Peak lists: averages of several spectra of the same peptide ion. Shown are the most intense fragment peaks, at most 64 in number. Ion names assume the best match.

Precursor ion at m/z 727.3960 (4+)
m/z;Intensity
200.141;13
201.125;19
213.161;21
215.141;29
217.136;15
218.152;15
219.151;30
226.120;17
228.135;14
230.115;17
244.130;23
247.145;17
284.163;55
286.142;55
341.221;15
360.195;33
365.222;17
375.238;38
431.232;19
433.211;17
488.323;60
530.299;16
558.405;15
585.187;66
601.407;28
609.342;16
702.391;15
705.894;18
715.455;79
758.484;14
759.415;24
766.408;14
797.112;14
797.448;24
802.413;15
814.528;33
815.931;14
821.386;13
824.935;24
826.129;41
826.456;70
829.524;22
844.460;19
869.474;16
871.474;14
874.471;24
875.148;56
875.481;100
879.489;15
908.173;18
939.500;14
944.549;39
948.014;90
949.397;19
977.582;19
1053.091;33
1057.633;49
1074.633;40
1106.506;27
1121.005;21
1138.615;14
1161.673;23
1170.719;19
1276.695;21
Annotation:
218.152: y(2) +AK
758.484: y(7)
829.524: y(8) +A
944.549: y(9) +D
1057.633: y(10) +I
1170.719: y(11) +I
879.489: y(16)++
948.014: y(17)++ +H
1053.091: y(19)++ +PI
702.391: y(19)+++
1138.615: y(21)++ +GN
759.415: y(21)+++
797.112: y(22)+++ +L
826.129: y(23)+++ +S
875.148: y(24)+++ +F
908.173: y(25)+++ +V
284.163: b(3) +SPV
431.232: b(4) +F
802.413: b(8)
200.141: y(2)-H2O
201.125: y(2)-NH3
939.500: y(17)-NH3++
797.448: y(22)+++ isotope
826.456: y(23)+++ isotope
875.481: y(24)+++ isotope
Best hit: SPVFSLGNPIHDSEQKIIDAGKELLAK
How sure: near certain
Mods: none; Chemical formula: C130H212N34O41; Intensity explained: 45%; Bonds covered: 14 of 26; Organism: Escherichia coli; Order taken from the database: S1-P2, G7-N8, P9-I10, D12-K16, G21-L25, A26-K27

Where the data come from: Sample source (organism): Escherichia coli. Fragmentation type: HCD.